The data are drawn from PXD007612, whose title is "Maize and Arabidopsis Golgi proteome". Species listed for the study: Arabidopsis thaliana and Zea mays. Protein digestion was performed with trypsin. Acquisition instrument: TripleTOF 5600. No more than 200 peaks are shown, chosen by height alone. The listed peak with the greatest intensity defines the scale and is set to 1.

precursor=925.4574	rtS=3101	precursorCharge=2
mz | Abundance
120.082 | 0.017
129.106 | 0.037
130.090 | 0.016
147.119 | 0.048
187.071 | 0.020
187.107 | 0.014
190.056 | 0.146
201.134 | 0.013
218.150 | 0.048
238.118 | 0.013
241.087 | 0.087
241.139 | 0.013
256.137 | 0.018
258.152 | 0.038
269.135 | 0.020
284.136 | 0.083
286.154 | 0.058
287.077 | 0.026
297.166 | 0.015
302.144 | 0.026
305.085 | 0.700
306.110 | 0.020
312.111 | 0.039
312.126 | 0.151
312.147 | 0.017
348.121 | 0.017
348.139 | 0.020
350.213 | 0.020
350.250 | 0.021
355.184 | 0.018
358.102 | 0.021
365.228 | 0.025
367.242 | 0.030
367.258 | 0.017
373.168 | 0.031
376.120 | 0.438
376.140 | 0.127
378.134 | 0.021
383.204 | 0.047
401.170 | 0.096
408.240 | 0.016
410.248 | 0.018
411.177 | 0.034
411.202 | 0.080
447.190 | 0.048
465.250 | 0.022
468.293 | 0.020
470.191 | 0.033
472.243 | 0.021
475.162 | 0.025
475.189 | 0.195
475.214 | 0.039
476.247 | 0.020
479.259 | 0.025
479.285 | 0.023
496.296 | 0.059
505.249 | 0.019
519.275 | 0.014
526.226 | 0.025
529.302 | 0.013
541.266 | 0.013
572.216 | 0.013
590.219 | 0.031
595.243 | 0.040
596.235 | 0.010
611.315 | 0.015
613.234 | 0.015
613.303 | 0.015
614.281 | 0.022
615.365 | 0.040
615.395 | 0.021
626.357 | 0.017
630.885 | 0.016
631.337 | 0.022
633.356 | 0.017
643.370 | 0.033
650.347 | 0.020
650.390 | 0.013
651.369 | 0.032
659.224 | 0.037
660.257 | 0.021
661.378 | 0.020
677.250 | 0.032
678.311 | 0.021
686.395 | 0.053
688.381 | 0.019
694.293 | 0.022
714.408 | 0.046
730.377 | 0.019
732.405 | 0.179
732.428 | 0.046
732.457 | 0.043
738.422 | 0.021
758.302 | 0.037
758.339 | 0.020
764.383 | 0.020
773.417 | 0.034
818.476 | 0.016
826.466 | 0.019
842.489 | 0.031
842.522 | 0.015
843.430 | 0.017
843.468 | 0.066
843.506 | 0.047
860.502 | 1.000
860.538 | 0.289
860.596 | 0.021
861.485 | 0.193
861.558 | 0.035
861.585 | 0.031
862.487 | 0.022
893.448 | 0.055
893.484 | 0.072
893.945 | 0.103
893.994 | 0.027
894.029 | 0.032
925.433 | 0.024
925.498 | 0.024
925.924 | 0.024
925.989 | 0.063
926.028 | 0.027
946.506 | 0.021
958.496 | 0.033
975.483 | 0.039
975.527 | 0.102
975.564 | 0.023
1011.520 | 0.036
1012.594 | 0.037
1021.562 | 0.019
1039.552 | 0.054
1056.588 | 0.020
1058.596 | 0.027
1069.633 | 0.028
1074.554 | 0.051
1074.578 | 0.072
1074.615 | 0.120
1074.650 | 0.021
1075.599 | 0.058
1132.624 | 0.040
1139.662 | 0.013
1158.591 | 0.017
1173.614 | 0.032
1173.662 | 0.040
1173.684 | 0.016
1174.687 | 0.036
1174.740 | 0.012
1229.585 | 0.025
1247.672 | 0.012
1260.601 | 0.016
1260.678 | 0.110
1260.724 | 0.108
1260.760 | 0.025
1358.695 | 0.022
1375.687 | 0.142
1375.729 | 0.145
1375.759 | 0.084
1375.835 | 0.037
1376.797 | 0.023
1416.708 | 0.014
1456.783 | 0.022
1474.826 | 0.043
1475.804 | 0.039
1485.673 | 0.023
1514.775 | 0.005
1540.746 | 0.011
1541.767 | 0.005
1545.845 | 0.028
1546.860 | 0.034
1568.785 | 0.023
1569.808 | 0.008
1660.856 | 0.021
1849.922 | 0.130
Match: (ac)-M(ox)DAVDSVVDPLREFAK
Estimated confidence: 0.99
Modified residues: acetylation on the N-terminus and oxidation on M1
Error: +4.0 ppm
Explained intensity: 55%
Bonds covered: 13 of 15
Order taken from the database: P10-L11, R12-E13
What each peak is:
* 147.119 = y1
* 218.150 = y2
* 365.228 = y3
* 650.347 = y5
* 860.502 = y7
* 975.527 = y8
* 1074.578 = y9
* 1173.662 = y10
* 1260.678 = y11
* 1375.729 = y12
* 688.381 = y12 2+
* 1474.826 = y13
* 1545.845 = y14
* 773.417 = y14 2+
* 1660.856 = y15
* 190.056 = b1
* 305.085 = b2
* 376.120 = b3
* 475.189 = b4
* 590.219 = b5
* 677.250 = b6
* 1485.673 = b13
* 129.106 = y1-H2O
* 130.090 = y1-NH3
* 476.247 = y4-H2O
* 633.356 = y5-NH3
* 842.489 = y7-H2O
* 843.468 = y7-NH3
* 958.496 = y8-NH3
* 479.259 = y8-H2O 2+
* 1056.588 = y9-H2O
* 529.302 = y9-NH3 2+
* 1358.695 = y12-NH3
* 1456.783 = y13-H2O
* 241.087 = b2-CH4SO
* 287.077 = b2-H2O
* 312.126 = b3-CH4SO
* 358.102 = b3-H2O
* 572.216 = b5-H2O
* 659.224 = b6-H2O
* 758.302 = b7-H2O
* 1568.785 = b14-CH4SO
* 843.430 = b15-H2O 2+
* 348.121 = a3
* 447.190 = a4
* 893.448 = p-CH4SO 2+
* 1849.922 = p
* 187.071 = DA internal
* 187.107 = SV internal
* 286.154 = RE internal
* 367.242 = PLR internal
* 373.168 = AVDS internal
* 401.170 = DAVD internal
* 496.296 = PLRE internal
* 120.082 = imm. F
* 893.945 = p-CH4SO 2+ iso1
* 1075.599 = y9 iso1
* 1546.860 = y14 iso1
* 1569.808 = b14-CH4SO iso1